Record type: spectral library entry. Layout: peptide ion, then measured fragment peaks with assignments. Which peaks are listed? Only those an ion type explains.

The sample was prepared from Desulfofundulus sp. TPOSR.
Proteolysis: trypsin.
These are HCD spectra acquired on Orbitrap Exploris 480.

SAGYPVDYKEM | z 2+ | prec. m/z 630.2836
102.056 3 immonium E
131.082 25 a2
136.076 75 immonium Y
150.060 3 y1
159.077 28 b2
169.134 9 internal PV-28
197.129 7 internal PV
216.099 50 b3
261.093 4 y2-18
292.168 8 internal YK
312.157 22 internal PVD
334.141 5 y5-18^2+
351.168 42 a4
379.157 5 b4
389.184 3 y3-18
407.197 20 y3
421.211 4 internal YKE
441.208 79 y7^2+
475.222 18 internal YPVD
522.740 18 y8^2+
570.263 12 y4
603.317 24 internal PVDYK
685.290 16 y5
732.359 19 internal PVDYKE
784.351 7 y6
863.407 6 y7-18
864.396 4 y7-17
881.411 100 y7
1044.472 26 y8
1101.487 5 y9
Certainty: very likely

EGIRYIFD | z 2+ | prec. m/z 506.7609
102.055 4 a1
116.035 3 y1-18
120.081 100 immonium F
134.045 20 y1
136.076 16 immonium Y
187.072 3 b2
263.104 2 y2-18
281.115 26 y2
438.248 21 b4-18
456.253 8 b4
591.328 4 a5
601.311 31 b5-18
619.323 16 b5
704.413 24 a6
713.370 3 y5
714.395 33 b6-18
732.406 40 b6
826.451 3 y6
851.483 5 a7
861.464 5 b7-18
879.467 7 b7
883.469 4 y7
Certainty: near certain

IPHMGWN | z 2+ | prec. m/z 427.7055
110.072 12 immonium H
116.036 6 y1-17
133.061 100 y1
159.092 29 immonium W
183.151 4 a2
207.124 3 internal PH-28
235.120 45 internal PH
241.115 3 internal HM-28
244.110 8 internal GW
269.109 9 internal HM
302.116 6 y2-17
326.131 8 internal HMG
348.204 7 b3
362.652 5 y6-17^2+
366.163 13 internal PHM
375.150 4 internal MGW
376.163 4 y3
423.183 12 internal PHMG
479.249 7 b4
507.204 7 y4
508.276 4 a5
512.209 7 internal HMGW
536.268 9 b5
609.263 30 internal PHMGW
627.240 6 y5-17
644.264 6 y5
694.351 22 a6
722.349 13 b6
724.288 38 y6-17
741.316 52 y6
Certainty: near certain